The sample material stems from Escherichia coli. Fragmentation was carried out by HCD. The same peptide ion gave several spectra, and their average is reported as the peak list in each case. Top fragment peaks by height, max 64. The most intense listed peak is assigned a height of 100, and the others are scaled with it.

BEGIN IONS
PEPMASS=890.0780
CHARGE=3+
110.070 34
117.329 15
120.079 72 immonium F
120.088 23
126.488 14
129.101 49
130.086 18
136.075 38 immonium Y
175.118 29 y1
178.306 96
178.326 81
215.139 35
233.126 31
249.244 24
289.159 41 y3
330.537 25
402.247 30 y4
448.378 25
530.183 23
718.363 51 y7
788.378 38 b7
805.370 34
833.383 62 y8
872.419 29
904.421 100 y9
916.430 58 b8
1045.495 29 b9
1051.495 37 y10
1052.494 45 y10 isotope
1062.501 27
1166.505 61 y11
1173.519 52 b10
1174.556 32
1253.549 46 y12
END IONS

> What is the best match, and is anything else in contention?
LPLGDEYQEQLESN[Deamidated]FADMANIGGR - 99%

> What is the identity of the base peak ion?
For m/z 904.421, the assignment is y9: the last 9 residues (ADMANIGGR), charge 1+.

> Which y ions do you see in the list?
y1, y3, y4, y7, y8, y9, y10, y11 and y12.

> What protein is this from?
Cytosol aminopeptidase (pepA, P68767), residues 420 to 443.

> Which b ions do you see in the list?
b7, b8, b9 and b10.